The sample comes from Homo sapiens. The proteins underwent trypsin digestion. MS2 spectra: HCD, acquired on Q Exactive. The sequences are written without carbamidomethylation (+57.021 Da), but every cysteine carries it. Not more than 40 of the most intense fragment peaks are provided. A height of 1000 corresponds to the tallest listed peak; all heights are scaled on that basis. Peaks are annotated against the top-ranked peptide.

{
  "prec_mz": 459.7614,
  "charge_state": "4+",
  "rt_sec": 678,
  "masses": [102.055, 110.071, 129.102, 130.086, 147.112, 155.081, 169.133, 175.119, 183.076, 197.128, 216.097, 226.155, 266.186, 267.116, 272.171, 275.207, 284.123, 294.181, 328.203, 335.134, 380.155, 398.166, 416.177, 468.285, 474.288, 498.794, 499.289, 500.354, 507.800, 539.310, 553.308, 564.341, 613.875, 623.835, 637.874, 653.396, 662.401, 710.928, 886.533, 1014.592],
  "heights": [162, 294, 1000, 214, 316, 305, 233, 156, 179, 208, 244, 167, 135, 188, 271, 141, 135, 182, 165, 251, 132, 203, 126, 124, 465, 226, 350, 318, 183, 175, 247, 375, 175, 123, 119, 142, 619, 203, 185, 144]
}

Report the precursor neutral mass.
It comes to 1835.016 Da, via (m/z − 1.00728) × 4.

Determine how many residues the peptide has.
Number of residues: 16.

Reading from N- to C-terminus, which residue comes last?
The residue is lysine (K).

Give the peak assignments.
y1 +K = 147.112, y2 +K = 275.207, y4 +PK = 500.354, y7 +EEK = 886.533, y8 +Q = 1014.592, y8^2+ = 507.800, y9^2+ +I = 564.341, y10^2+ +V = 613.875, y11^2+ +P = 662.401, y12^2+ +P = 710.928, y12^3+ = 474.288, b4 = 416.177, y1-H2O = 129.102, y1-NH3 = 130.086, y8-H2O^2+ = 498.794, y8-NH3^2+ = 499.289, y11-H2O^2+ = 653.396, b2-H2O = 183.076, b3-H2O = 284.123, b4-H2O = 398.166, a1 = 102.055, internal PV-CO = 169.133, internal PV = 197.128, internal TN = 216.097, internal KP = 226.155, internal PPV = 294.181

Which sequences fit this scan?
EATNPPVIQEEKPKKK
Confidence in the match: 0.99

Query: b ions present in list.
b4.

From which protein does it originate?
Protein disulfide-isomerase A3 (PDIA3, P30101), residues 483 to 498.

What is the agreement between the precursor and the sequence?
Calculated m/z: 459.7611; error: +0.7 ppm.

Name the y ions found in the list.
y1, y2, y4, y7, y8, y9, y10, y11 and y12.